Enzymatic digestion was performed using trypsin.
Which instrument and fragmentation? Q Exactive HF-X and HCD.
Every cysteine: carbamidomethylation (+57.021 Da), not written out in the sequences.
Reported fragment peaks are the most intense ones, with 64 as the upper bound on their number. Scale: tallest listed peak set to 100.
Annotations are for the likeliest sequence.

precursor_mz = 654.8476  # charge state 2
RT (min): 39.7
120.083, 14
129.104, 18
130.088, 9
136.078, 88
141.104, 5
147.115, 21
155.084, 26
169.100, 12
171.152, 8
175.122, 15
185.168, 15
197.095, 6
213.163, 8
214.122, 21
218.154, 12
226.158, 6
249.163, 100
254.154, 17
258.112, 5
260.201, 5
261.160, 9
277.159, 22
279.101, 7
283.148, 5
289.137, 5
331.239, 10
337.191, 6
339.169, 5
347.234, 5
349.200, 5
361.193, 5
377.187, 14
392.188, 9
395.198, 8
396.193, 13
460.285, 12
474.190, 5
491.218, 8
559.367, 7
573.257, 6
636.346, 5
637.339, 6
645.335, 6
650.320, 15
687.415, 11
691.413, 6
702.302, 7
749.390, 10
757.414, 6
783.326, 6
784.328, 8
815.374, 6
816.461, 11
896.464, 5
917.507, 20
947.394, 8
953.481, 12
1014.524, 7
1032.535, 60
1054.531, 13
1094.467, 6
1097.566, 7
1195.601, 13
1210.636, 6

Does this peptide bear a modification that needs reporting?
No modifications to list.

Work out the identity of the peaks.
y1-H2O	129.10
y1-NH3	130.09
Y immonium	136.08
y1	147.12
y2	218.15
a2	249.16
internal EQ	258.11
b2	277.16
internal YD	279.10
y3	331.24
b3	392.19
y4	460.29
internal DTEQ	474.19
y6	687.42
y7	816.46
y8	917.51
y9-H2O	1014.52
y9	1032.54
y10	1195.60

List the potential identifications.
LYDTEQVEIAK - 99%